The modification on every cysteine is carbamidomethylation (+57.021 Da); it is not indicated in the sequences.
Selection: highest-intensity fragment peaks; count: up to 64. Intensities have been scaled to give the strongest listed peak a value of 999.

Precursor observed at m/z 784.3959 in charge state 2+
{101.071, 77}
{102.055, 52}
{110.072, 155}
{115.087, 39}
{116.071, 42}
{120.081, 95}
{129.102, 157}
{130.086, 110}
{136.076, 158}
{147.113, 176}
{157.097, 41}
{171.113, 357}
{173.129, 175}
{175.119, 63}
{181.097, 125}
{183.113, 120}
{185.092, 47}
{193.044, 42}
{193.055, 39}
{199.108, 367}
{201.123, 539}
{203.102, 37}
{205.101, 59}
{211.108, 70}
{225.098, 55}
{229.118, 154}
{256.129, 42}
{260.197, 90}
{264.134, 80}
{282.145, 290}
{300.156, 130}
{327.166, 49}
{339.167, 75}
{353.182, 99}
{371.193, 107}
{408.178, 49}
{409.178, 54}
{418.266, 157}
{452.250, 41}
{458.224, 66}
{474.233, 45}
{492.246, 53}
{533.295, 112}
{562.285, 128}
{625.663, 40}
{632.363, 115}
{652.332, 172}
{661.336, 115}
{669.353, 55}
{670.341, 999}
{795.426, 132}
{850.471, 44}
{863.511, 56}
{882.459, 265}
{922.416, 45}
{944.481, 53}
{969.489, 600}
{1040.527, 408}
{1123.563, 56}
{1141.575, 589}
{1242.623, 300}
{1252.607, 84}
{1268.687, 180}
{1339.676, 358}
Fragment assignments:
y1 +K: 147.11
y2 +L: 260.20
y4 +SA: 418.27
y5 +D: 533.30
y6 +V: 632.36
y7 +Y: 795.43
y8 +S: 882.46
y9 +S: 969.49
y10 +A: 1040.53
y11 +T: 1141.58
y12 +T: 1242.62
y13 +P: 1339.68
y13++: 670.34
b2 +EV: 229.12
y1-H2O: 129.10
y1-NH3: 130.09
y11-H2O: 1123.56
y11-H2O++: 562.29
y13-H2O++: 661.34
b2-H2O: 211.11
a1: 102.06
a2: 201.12
internal PT-CO: 171.11
internal PT-H2O: 181.10
internal TT-H2O: 185.09
internal PT: 199.11
internal TT: 203.10
internal PTT-H2O: 282.15
internal PTT: 300.16
internal PTTA: 371.19
internal PTTAS: 458.22
imm(Y): 136.08
Best match: EVPTTASSYVDSALK (99%)
Modified residues: none; Error: -0.3 ppm; Cleavages seen: 12 of 14; Protein: Conserved oligomeric Golgi complex subunit 2 (COG2, Q14746); Position in protein: 599-613; Species: Homo sapiens

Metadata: The biological source of the sample is Homo sapiens. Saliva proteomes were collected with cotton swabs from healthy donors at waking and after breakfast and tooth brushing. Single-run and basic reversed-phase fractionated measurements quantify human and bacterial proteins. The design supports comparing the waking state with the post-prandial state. Cleavage enzyme: trypsin. The fragments were produced by HCD.